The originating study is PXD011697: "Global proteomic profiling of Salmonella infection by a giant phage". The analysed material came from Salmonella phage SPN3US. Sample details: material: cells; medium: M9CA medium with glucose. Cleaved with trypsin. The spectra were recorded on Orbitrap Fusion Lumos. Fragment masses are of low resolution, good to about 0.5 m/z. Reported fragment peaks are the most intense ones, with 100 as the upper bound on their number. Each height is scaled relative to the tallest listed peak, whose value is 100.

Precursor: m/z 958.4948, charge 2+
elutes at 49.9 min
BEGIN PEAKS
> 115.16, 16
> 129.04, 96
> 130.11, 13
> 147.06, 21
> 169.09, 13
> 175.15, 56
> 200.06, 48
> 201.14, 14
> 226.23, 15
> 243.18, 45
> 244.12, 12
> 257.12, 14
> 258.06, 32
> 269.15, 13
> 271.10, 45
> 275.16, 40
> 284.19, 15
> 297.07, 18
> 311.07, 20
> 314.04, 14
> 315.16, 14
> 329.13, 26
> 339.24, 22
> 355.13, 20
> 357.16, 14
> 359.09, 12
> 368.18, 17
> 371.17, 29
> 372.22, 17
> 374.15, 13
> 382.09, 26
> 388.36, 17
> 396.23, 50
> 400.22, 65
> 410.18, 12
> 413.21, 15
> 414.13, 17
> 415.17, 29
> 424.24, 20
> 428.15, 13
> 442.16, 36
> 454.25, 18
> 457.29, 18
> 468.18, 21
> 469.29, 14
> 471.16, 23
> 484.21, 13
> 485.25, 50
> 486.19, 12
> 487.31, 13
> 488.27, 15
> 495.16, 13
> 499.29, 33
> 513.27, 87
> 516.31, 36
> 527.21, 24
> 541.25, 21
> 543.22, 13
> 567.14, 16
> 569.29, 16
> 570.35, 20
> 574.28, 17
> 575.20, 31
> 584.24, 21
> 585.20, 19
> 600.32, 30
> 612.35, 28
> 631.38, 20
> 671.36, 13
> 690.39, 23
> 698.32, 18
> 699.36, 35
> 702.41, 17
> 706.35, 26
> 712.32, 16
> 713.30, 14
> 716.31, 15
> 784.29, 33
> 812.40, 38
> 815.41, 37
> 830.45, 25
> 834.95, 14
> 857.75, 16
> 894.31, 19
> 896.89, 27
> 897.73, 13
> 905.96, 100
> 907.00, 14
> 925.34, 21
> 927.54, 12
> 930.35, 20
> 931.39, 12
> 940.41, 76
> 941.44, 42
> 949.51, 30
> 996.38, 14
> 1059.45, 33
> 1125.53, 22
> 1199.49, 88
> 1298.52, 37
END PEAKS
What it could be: {"AAGAELVGM(+57.02)EDLADQIKK": "55%", "AAGAELVGME(+57.02)DLADQIKK": "15%"}
These differ only in where the modification sits.
Observed mass: 1914.975 Da
Peak labels for the leading candidate: y1-H2O (129.04), b6 (513.27), b5 (400.22), a6 (485.25), b3 (200.06), b4 (271.10), y2 (275.16), y7 (815.41), y4 (516.31), y4-NH3 (499.29), y9 (1059.45), precursor-H2O^2 (949.51), b7 (612.35), b5-H2O (382.09), a7 (584.24), y1 (147.06), y5 (631.38), y8 (930.35), y3 (388.36), y6 (702.41), y2-H2O (257.12), b6-H2O (495.16), y8+i (931.39)